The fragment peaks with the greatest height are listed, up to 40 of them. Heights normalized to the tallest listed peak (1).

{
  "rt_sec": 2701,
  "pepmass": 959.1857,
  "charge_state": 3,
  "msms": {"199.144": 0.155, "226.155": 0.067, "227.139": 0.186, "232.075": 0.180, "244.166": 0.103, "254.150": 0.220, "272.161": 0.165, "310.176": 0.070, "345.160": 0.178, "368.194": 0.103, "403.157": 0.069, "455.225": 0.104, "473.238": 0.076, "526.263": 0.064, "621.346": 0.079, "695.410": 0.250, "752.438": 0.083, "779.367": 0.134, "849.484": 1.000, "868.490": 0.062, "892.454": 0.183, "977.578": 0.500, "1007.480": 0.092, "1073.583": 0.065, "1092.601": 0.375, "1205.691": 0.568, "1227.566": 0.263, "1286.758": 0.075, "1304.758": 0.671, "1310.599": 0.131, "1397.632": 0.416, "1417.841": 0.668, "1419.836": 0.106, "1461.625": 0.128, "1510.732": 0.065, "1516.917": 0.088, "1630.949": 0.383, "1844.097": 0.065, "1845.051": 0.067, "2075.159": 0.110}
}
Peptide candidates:
  (+57.02)-LTNSAGEATETLNVIVLDKPGPPTGPVK (weak)
  (+57.02)-LTNSAGEATETLNVIVLDKPGPPTGVPK (very weak)
The peaks leave doubt about the order of one residue pair.
Neutral mass: 2874.535 Da
Peak assignments for the leading candidate: internal KP 226.155, a2 244.166, b2-H2O 254.150, b2 272.161, b3-H2O 368.194, b4-H2O 455.225, b4 473.238, b5-H2O 526.263, y7 695.410, y8 752.438, y9 849.484, y10 977.578, y11 1092.601, y12 1205.691, y13-H2O 1286.758, y13 1304.758, y14 1417.841, y15 1516.917, y16 1630.949, y20 2075.159

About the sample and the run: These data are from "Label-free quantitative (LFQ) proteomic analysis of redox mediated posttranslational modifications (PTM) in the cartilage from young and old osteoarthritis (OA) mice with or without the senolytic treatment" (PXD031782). The sample analysed here came from Mus musculus. Recorded for this sample: strain: C57BL/6; material: knee joint cartilage; health: osteoarthritis (anterior cruciate ligament transection). Enzyme: trypsin. Spectra were acquired on Q Exactive HF.